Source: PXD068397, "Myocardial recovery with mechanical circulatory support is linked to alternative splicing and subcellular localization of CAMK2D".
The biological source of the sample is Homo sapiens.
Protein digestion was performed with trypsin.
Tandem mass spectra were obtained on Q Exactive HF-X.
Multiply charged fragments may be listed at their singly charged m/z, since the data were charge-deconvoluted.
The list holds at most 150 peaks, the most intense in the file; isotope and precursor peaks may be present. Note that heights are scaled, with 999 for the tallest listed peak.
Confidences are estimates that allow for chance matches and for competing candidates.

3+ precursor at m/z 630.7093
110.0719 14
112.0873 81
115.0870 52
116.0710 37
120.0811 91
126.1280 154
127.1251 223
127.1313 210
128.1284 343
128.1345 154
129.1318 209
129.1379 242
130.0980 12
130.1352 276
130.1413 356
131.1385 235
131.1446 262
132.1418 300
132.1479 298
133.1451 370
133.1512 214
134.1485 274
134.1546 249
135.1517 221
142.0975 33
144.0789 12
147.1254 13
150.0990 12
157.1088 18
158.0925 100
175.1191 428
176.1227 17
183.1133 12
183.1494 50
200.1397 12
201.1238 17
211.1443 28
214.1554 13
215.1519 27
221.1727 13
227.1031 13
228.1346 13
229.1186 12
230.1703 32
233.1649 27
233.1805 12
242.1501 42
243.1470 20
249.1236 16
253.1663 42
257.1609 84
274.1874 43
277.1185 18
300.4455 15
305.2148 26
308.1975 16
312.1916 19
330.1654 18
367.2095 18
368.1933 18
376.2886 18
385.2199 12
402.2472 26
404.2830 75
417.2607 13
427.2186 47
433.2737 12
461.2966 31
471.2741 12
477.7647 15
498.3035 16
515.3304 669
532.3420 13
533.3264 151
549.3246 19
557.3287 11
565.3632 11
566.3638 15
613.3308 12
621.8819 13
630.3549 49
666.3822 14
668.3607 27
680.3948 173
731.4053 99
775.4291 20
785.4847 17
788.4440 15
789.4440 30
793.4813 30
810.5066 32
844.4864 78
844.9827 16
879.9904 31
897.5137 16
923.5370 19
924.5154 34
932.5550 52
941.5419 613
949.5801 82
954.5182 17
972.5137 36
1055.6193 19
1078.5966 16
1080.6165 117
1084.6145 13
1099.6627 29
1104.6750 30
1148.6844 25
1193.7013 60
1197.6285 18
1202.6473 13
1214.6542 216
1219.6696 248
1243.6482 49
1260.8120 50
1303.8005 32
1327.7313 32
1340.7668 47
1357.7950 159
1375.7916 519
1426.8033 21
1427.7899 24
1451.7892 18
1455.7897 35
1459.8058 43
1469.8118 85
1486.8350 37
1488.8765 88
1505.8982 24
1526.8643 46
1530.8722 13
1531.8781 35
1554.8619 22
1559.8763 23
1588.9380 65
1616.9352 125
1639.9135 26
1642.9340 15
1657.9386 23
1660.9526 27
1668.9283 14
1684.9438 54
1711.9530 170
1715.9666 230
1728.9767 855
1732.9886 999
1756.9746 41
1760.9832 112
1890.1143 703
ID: [+304.2071]-VEFLRPLTDLQVR [firm]
Modifications: a TMTpro tag on the N-terminus
Precursor error: +0.1 ppm
Intensity explained: 69%
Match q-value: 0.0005
From protein: Titin (TTN, Q8WZ42)
Species: Homo sapiens
Measured neutral mass: 1889.106 Da
Peptide ends: one end was not made by the enzyme
Identified fragments: 112.0873 [immonium R-NH3], 120.0811 [immonium F], 126.1280 [reporter], 127.1251 [reporter], 127.1313 [reporter], 128.1284 [reporter], 128.1345 [reporter], 129.1318 [reporter], 129.1379 [reporter], 130.1352 [reporter], 130.1413 [reporter], 131.1385 [reporter], 131.1446 [reporter], 132.1418 [reporter], 132.1479 [reporter], 133.1451 [reporter], 133.1512 [reporter], 134.1485 [reporter], 134.1546 [reporter], 135.1517 [reporter], 157.1088 [y1-H2O], 158.0925 [y1-NH3], 175.1191 [y1], 176.1227 [y1 isotope], 183.1494 [PL-CO internal], 200.1397 [QV-CO internal], 201.1238 [DL-CO internal], 211.1443 [PL internal], 214.1554 [LQ-CO internal], 228.1346 [QV internal], 229.1186 [DL internal], 242.1501 [LQ internal], 249.1236 [EF-CO internal], 257.1609 [y2-NH3], 274.1874 [y2], 277.1185 [EF internal], 305.2148 [cleaved tag], 312.1916 [PLT internal], 330.1654 [LTD internal], 376.2886 [a1], 385.2199 [y3-NH3], 402.2472 [y3], 404.2830 [b1], 417.2607 [FLR internal], 427.2186 [PLTD internal], 471.2741 [y8++], 498.3035 [y4-NH3], 515.3304 [y4], 533.3264 [b2], 549.3246 [y9++], 613.3308 [y5-NH3], 621.8819 [b8-H2O++], 668.3607 [PLTDLQ internal], 680.3948 [b3], 731.4053 [y6], 793.4813 [b4], 844.4864 [y7], 923.5370 [y8-H2O], 924.5154 [y8-NH3], 932.5550 [b5-NH3], 941.5419 [y8], 949.5801 [b5], 1080.6165 [y9-NH3], 1193.7013 [y10-NH3], 1340.7668 [y11-NH3], 1357.7950 [y11], 1375.7916 [b9], 1469.8118 [y12-NH3], 1486.8350 [y12], 1488.8765 [b10], 1588.9380 [a11], 1616.9352 [b11], 1890.1143 [precursor]